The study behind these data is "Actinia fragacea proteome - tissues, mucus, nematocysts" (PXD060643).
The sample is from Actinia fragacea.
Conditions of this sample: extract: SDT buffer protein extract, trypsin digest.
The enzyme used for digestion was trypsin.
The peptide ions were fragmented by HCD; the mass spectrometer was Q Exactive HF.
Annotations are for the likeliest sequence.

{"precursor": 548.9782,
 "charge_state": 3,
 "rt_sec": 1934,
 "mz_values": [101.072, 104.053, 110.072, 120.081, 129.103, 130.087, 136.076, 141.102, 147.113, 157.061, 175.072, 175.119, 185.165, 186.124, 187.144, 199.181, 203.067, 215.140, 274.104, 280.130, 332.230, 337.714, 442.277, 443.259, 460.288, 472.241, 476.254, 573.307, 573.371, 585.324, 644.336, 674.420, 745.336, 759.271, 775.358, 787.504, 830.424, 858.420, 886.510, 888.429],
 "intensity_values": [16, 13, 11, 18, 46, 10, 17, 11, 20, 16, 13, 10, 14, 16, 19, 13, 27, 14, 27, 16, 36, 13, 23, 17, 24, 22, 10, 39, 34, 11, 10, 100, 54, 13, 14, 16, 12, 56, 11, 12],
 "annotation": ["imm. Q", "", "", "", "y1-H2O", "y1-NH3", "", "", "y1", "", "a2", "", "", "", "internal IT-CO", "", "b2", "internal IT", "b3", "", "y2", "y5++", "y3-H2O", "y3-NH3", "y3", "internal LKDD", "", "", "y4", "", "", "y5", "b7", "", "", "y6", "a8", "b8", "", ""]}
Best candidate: SDALKDDIITLQK[Carbamidomethyl]K
Conf.: high
PTMs: carbamidomethylation on K13
Precursor error: +2.0 ppm
Explained intensity: 68%
Precursor neutral mass: 1643.913 Da
Residues whose order the peaks leave open: S1-D2, L4-D7